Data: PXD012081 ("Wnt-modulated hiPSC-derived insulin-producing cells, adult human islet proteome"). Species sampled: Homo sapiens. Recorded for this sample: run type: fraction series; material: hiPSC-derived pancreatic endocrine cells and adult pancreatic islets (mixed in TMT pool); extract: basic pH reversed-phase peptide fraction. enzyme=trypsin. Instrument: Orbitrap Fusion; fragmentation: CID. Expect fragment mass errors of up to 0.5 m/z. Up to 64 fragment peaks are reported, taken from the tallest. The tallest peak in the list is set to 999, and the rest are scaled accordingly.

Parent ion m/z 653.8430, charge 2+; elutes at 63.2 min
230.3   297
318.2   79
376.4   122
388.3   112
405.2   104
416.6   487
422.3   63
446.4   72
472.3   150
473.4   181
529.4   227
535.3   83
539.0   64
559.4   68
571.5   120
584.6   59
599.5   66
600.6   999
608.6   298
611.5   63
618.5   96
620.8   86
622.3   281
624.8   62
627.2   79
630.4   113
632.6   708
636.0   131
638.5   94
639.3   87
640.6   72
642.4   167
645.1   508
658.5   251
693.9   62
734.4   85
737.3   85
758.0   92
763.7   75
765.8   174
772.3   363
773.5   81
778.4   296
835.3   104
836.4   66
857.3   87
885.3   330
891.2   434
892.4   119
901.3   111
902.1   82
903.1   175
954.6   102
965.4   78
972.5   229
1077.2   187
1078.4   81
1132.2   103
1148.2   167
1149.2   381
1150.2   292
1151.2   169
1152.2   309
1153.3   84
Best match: [TMT6plex]-WLENISC[Carbamidomethyl]R
Certainty: almost certain
Other possibilities: none
Elemental formula: C54[13C]4H92N15[15N]O16S
Theoretical neutral mass: 1305.6702 Da
Matched intensity: 30%
Precursor neutral mass: 1305.671 Da
Interpreted peaks:
precursor-H2O²⁺: 645.1
y7: 891.2
b4: 772.3
b5: 885.3
y6: 778.4
b3: 658.5
b6: 972.5
b2: 529.4
y7 isotope: 892.4
a3: 630.4
a1: 388.3
y3-NH3: 405.2
b6-H2O: 954.6
y4: 535.3
y2-NH3: 318.2
y7²⁺: 446.4
y3: 422.3